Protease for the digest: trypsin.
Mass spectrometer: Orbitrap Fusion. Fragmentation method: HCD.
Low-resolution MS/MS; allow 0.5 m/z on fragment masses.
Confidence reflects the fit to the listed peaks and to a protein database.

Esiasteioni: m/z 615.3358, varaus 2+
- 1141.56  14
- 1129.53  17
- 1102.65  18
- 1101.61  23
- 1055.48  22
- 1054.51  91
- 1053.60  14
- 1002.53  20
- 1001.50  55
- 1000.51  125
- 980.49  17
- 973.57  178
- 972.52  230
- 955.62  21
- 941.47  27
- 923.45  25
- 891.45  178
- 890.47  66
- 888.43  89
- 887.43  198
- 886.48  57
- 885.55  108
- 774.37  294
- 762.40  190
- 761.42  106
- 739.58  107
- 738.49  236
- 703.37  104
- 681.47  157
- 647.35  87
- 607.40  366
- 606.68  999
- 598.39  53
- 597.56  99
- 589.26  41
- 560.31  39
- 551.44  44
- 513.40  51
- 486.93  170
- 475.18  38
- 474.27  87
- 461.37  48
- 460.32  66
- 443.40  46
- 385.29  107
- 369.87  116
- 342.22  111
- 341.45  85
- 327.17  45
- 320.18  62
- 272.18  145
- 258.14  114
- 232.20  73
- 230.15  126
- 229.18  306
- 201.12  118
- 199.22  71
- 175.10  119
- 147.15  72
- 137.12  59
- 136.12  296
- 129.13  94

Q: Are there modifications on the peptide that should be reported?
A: None.

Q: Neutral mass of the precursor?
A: Computed: 1228.657 Da. Method: (m/z − 1.00728) × 2.

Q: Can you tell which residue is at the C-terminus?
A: Arginine, i.e. R.

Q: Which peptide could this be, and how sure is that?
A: QESFGPAKLPR
Match confidence: confident, 99%
Could also be: -

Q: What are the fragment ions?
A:
y_1 175.10
y_2 272.18
y_3 385.29
y_4 513.40
y_6 681.47
y_6²⁺ 341.45
y_7 738.49
y_7²⁺ 369.87
y_8 885.55
y_8²⁺ 443.40
y_9 972.52
y_9²⁺ 486.93
y_10 1101.61
y_10²⁺ 551.44
b_2 258.14
y_9-NH3 955.62
b_3-H2O 327.17
b_4-H2O 474.27
b_9-NH3 941.47
p-H2O²⁺ 606.68
y_7 iso1 739.58
y_8 iso1 886.48
y_9 iso1 973.57
y_10 iso1 1102.65

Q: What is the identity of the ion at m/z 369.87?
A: m/z 369.87 is labelled y_7²⁺, which refers to the last 7 residues (GPAKLPR), charge 2+.

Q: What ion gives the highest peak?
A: Peak at m/z 606.68, assigned p-H2O²⁺: the whole peptide after loss of water.

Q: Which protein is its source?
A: Cdc42 effector protein 3 (CDC42EP3, Q9UKI2), residues 132 to 142.

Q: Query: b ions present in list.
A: b2.